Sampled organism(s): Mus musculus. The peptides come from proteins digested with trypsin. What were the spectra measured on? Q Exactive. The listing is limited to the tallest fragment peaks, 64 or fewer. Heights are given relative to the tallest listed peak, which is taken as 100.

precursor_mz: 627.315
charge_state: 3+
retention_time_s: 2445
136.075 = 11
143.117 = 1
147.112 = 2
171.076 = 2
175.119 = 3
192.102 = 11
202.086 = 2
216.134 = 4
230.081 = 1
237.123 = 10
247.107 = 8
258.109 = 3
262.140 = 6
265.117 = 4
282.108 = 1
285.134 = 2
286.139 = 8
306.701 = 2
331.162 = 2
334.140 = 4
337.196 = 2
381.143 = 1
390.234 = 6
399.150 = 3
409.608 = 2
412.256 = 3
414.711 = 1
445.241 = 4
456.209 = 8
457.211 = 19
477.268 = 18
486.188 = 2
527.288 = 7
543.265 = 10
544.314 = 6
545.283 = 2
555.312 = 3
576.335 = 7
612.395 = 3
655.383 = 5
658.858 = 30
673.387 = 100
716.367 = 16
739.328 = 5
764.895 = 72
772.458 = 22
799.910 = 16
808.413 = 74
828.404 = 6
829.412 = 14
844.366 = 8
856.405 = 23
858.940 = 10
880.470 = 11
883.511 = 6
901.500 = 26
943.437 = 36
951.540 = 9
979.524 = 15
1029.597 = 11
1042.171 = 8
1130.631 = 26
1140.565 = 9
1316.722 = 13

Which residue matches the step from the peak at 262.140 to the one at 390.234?
Gap 128.094: lysine (K), residue mass 128.095.

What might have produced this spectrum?
YTSPDGETKEVPVSKDK
Probability: 0.99

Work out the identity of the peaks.
147.112 y1, 262.140 y2, 390.234 y3, 477.268 y4, 576.335 y5, 673.387 y6, 337.196 y6(2+), 772.458 y7, 901.500 y8, 1029.597 y9, 1130.631 y10, 1316.722 y12, 658.858 y12(2+), 716.367 y13(2+), 764.895 y14(2+), 808.413 y15(2+), 858.940 y16(2+), 265.117 b2, 655.383 y6-H2O, 799.910 y15-NH3(2+), 247.107 b2-H2O, 334.140 b3-H2O, 237.123 a2, 216.134 int. SK, 286.139 int. TSP, 331.162 int. SKD, 399.150 int. PDGE, 412.256 int. PVSK, 136.075 immonium Y

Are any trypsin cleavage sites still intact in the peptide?
2, namely after K9 and K15.